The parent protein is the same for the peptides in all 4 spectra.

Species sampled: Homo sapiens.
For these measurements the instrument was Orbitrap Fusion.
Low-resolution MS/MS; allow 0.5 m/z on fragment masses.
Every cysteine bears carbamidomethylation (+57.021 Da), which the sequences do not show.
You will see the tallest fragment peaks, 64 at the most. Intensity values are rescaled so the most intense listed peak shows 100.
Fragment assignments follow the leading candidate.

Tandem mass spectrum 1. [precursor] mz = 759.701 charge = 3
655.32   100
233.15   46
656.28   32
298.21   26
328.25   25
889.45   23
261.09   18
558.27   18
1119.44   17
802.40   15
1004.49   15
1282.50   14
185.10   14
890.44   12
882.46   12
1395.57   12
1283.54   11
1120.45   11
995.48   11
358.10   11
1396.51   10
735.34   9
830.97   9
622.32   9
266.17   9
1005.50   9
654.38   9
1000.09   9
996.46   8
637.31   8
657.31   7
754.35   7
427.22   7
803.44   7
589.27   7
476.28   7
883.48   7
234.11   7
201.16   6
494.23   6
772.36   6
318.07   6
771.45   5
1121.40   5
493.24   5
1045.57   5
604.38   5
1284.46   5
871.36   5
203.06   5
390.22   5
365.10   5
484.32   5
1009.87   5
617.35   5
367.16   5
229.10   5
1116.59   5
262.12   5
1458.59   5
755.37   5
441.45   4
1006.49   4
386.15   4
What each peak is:
185.10  y1 +R[+10.0083]
298.21  y2 +I
427.22  y3 +E
558.27  y4 +M
655.32  y5 +P
328.25  y5++
802.40  y6 +F
889.45  y7 +S
1004.49  y8 +D
1119.44  y9 +D
1282.50  y10 +Y
1395.57  y11 +L
830.97  y13++ +HQ
261.09  b2 +FL
390.22  b3 +E
617.35  b5 +QV
754.35  b6 +H
882.46  b7 +Q
995.48  b8 +L
1000.09  y16-H2O++
1458.59  b12-NH3
233.15  a2
589.27  a5
656.28  y5 iso1
755.37  b6 iso1
803.44  y6 iso1
883.48  b7 iso1
890.44  y7 iso1
996.46  b8 iso1
1005.50  y8 iso1
1120.45  y9 iso1
1283.54  y10 iso1
1396.51  y11 iso1
ID: FLEQVHQLYDDSFPMEIR[+10.0083]
Match confidence: 99%
Other possibilities: none

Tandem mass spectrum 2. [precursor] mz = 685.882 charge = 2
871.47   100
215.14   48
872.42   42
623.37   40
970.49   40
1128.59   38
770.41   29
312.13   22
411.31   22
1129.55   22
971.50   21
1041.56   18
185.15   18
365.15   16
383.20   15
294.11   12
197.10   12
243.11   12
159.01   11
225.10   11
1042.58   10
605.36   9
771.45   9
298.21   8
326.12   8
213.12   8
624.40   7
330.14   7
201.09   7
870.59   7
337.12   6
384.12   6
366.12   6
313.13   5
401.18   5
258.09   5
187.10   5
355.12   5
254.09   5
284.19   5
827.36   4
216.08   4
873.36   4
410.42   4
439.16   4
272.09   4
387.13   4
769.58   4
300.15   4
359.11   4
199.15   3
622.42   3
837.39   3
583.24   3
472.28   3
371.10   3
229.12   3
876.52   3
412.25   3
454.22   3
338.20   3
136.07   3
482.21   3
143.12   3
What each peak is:
185.15  y1 +R[+10.0083]
298.21  y2 +I
411.31  y3 +I
623.37  y5 +PD
770.41  y6 +F
871.47  y7 +T
970.49  y8 +V
1041.56  y9 +A
1128.59  y10 +S
243.11  b2 +EL
330.14  b3 +S
401.18  b4 +A
605.36  y5-H2O
225.10  b2-H2O
312.13  b3-H2O
383.20  b4-H2O
482.21  b5-H2O
583.24  b6-H2O
827.36  b8-H2O
215.14  a2
472.28  a5
412.25  y3 iso1
624.40  y5 iso1
771.45  y6 iso1
872.42  y7 iso1
971.50  y8 iso1
1042.58  y9 iso1
1129.55  y10 iso1
ID: ELSAVTFPDIIR[+10.0083]
Match confidence: 99%
Other possibilities: none

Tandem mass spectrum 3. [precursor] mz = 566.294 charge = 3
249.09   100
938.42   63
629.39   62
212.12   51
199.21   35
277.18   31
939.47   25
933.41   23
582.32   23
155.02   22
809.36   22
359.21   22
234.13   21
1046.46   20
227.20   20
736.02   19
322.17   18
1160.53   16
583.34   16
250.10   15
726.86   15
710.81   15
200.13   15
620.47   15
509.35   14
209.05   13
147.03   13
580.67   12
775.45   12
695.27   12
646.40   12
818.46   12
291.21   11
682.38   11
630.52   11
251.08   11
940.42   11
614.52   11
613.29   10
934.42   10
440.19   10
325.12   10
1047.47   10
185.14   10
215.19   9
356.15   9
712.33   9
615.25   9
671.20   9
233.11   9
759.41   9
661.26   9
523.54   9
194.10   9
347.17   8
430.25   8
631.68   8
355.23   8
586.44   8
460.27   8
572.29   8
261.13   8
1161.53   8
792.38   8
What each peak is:
155.02  y1 +K[+8.0142]
212.12  y2 +G
359.21  y3 +F
430.25  y4 +A
682.38  y6 +DH
818.46  y7 +K[+8.0142]
933.41  y8 +D
1046.46  y9 +I
1160.53  y10 +N
580.67  y10++
629.39  y11++ +P
710.81  y12++ +Y
277.18  b2 +YL
440.19  b3 +Y
194.10  y2-H2O
249.09  a2
934.42  y8 iso1
1047.47  y9 iso1
1161.53  y10 iso1
ID: YLYPNIDK[+8.0142]DHAFGK[+8.0142]
Match confidence: 99%
Other possibilities: none

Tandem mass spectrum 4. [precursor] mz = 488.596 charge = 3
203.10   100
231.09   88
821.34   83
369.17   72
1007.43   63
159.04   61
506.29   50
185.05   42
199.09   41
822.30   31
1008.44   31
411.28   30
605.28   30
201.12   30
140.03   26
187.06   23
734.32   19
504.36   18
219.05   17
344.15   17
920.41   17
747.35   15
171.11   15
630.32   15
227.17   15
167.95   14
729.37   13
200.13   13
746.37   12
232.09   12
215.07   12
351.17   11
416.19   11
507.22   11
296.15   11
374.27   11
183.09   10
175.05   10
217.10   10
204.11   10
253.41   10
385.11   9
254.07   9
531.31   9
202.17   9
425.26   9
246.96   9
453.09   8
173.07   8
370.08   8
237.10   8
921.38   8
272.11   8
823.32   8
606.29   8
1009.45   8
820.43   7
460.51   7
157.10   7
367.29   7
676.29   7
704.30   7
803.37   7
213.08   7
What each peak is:
185.05  y1 +R[+10.0083]
272.11  y2 +S
369.17  y3 +P
506.29  y4 +H
605.28  y5 +V
734.32  y6 +E
821.34  y7 +S
411.28  y7++
920.41  y8 +V
460.51  y8++
1007.43  y9 +S
504.36  y9++
231.09  b2 +TE
344.15  b3 +L
351.17  y3-H2O
803.37  y7-H2O
213.08  b2-H2O
203.10  a2
254.07  y2-H2O or y4++
370.08  y3 iso1
507.22  y4 iso1
606.29  y5 iso1
822.30  y7 iso1
921.38  y8 iso1
1008.44  y9 iso1
ID: TELISVSEVHPSR[+10.0083]
Match confidence: 99%
Other possibilities: none

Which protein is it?
Signal transducer and activator of transcription 1-alpha/beta (STAT1, P42224).

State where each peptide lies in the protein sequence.
FLEQVHQLYDDSFPMEIR (14-31), ELSAVTFPDIIR (638-649), YLYPNIDKDHAFGK (666-679), TELISVSEVHPSR (704-716).

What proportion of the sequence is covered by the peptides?
8% of the sequence (57 out of 750 residues).